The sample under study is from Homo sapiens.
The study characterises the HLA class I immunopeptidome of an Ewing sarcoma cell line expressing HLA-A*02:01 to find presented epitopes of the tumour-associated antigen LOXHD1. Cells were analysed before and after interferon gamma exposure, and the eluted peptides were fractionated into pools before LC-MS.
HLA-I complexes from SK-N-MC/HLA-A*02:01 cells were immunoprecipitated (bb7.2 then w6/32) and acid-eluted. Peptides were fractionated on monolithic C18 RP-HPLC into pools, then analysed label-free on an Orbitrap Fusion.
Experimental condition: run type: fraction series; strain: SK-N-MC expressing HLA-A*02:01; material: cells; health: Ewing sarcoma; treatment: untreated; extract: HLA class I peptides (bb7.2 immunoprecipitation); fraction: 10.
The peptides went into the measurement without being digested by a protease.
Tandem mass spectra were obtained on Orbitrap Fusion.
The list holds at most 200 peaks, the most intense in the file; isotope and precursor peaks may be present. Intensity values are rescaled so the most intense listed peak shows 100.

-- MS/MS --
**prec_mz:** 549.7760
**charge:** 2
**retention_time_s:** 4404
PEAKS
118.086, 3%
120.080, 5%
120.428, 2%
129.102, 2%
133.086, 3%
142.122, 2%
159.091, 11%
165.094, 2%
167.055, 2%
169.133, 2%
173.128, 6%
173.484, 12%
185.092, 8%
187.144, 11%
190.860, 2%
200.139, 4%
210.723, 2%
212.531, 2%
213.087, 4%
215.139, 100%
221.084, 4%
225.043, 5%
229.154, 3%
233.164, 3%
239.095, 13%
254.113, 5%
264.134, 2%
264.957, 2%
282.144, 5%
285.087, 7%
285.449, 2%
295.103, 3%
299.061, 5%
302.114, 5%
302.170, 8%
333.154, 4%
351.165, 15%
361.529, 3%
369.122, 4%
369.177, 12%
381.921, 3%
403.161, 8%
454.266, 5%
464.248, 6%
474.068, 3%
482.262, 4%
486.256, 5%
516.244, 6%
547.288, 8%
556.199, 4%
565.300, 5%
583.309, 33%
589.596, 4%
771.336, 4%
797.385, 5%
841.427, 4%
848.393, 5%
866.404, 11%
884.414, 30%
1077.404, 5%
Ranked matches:
- ITWDPPSSPV (99%)
PTMs: none
Molecular formula: C51H75N11O16
Theoretical neutral mass: 1097.5393 Da
Protein: Collagen alpha-1(XIV) chain (COL14A1, Q05707)
Location: 847-856
Species: Homo sapiens
Observed mass: 1097.537 Da
Order taken from the database: I1-T2, W3-D4, P6-S7
Fragment matches: b2 at 215.14; y6 at 583.31; b8 at 884.41; PPSS internal at 369.18; a2 at 187.14; imm W at 159.09; b8-H2O at 866.40; y3 at 302.17; PS internal at 185.09; TWD internal at 403.16; b4 at 516.24; y6-H2O at 565.30; y5 at 486.26; WD internal at 302.11; PPS internal at 282.14; b7 at 797.39; DP internal at 213.09; y1 at 118.09; PPS-H2O internal at 264.13